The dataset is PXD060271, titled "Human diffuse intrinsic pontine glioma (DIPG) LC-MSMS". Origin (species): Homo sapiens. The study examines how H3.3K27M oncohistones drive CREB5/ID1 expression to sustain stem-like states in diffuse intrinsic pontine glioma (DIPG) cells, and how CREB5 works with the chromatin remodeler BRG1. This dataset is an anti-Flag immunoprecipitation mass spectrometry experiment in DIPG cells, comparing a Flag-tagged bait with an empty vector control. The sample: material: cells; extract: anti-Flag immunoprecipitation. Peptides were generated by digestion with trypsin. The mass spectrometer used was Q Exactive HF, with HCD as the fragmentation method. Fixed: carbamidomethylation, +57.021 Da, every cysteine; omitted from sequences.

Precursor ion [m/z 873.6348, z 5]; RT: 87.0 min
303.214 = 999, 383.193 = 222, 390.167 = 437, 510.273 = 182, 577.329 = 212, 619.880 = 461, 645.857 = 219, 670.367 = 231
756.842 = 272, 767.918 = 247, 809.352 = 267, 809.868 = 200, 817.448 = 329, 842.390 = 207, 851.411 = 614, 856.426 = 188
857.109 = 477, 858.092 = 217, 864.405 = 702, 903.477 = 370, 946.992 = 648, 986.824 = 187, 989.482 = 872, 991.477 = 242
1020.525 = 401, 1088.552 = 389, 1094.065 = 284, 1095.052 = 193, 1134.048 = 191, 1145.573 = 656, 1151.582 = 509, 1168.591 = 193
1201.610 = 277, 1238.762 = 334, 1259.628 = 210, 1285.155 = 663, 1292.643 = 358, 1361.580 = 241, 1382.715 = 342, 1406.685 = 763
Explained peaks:
y(2) +KR 303.214
y(10)(2+) 577.329
y(11)(2+) +H 645.857
y(13)(2+) +MI 767.918
y(14)(2+) +V 817.448
y(16)(2+) +GD 903.477
y(17)(2+) +S 946.992
y(18)(2+) +F 1020.525
y(19)(2+) +F 1094.065
y(20)(2+) +D 1151.582
y(23)(2+) +PAV 1285.155
y(23)(3+) 857.109
y(26)(3+) +PYE 986.824
b(6) 670.367
b(9) +FGD 989.482
b(10) +V 1088.552
b(11) +G 1145.573
b(12) +F 1292.643
b(13) +N 1406.685
int(PAVD) 383.193
int(PYE) 390.167
Ranking: {"RLQSGQFGDVGFNPYEPAVDFFSGDVMIHPVTNRPADKR": "90%"}
Modifications: none
Theoretical neutral mass: 4363.1233 Da
Precursor mass error: +3.3 ppm
Share of listed intensity explained: 63%
Cleavages seen: 17 of 38
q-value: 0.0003
Protein's organism: Homo sapiens
Measured neutral mass: 4363.138 Da
Order not fixed by the main ion series: R1-Q6, F7-D9, P14-E16, P17-V19, G24-D25, M27-I28, P30-D37, K38-R39